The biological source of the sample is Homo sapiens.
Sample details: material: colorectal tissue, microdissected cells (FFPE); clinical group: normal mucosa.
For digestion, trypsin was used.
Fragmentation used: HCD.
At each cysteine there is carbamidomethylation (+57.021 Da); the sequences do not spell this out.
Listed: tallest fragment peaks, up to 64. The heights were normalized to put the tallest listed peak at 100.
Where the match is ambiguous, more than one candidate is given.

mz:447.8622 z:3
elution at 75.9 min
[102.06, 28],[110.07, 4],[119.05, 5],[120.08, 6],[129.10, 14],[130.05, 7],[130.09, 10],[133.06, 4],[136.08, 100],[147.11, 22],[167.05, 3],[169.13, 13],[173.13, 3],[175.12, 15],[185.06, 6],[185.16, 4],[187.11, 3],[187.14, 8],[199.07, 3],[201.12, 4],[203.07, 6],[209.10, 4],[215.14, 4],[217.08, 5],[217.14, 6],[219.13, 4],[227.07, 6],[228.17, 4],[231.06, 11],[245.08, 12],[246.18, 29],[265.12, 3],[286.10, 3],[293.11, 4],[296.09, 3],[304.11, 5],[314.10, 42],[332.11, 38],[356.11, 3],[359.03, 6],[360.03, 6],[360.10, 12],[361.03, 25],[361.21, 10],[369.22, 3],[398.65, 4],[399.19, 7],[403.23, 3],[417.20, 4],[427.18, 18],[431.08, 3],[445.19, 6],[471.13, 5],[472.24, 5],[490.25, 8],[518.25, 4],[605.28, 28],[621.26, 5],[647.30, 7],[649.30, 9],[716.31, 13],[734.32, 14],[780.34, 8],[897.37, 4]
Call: DDTIYEDEDVK
P(correct): 0.99
Mods: none
Formula: C56H84N12O26
Calculated monoisotopic mass: 1340.5620 Da
Precursor error: +2.1 ppm
Matched intensity: 71%
From protein: Cytochrome b-c1 complex subunit 7 (UQCRB, P14927)
Residues the ladder does not order: none
Fragment assignments: E immonium 102.06, y1-H2O 129.10, y1-NH3 130.09, Y immonium 136.08, y1 147.11, internal TI-CO 187.14, internal DT-H2O 199.07, a2 203.07, internal TI 215.14, internal DT 217.08, internal ED-H2O 227.07, y2-H2O 228.17, b2 231.06, internal ED 245.08, y2 246.18, internal YE-CO 265.12, internal YE 293.11, a3 304.11, b3-H2O 314.10, b3 332.11, internal DED 360.10, y3 361.21, a4 417.20, b4-H2O 427.18, b4 445.19, y4-H2O 472.24, y4 490.25, y5 605.28, y6-H2O 716.31, y6 734.32, y7 897.37